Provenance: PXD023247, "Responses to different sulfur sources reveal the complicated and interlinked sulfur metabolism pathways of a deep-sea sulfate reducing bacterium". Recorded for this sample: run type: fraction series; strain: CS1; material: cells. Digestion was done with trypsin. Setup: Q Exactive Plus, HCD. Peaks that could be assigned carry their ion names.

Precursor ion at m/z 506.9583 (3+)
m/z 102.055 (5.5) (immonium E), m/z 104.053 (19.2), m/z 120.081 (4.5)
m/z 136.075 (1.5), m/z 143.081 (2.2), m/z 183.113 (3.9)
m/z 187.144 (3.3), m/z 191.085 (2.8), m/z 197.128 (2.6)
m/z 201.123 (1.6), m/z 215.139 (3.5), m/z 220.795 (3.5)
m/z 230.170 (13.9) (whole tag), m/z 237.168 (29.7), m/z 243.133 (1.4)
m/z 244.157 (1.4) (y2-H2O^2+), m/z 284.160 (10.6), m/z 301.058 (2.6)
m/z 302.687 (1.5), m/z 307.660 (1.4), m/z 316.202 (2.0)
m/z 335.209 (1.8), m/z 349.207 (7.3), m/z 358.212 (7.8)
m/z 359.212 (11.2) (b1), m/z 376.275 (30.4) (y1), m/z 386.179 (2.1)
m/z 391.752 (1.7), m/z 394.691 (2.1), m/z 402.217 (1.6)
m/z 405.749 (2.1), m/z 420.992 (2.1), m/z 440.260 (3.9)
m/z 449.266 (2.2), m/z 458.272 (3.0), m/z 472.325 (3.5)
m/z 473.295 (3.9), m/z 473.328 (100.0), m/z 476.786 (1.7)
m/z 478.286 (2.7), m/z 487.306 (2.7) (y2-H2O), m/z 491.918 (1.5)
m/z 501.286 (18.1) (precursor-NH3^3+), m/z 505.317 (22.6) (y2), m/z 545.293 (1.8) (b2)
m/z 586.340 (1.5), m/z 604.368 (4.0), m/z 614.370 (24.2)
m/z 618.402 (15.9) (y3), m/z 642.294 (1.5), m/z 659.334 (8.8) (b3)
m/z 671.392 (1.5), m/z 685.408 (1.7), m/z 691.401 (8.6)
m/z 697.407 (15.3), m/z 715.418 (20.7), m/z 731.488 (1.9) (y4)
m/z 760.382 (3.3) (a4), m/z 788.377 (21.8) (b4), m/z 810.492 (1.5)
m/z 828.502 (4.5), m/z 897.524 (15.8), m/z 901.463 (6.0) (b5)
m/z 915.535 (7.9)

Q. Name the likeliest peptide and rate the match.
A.
1) [+229.1629]-EWNELLEK[+229.1629] - confident, 99%
Further peaks fit a co-eluting peptide: [+229.1629]-DGVLTLSMPK[+229.1629] (3+), giving b2 402.217, y2 473.328, y3 604.368, b4 614.370, y4 691.401, b5 715.418, b6 828.502, b7 915.535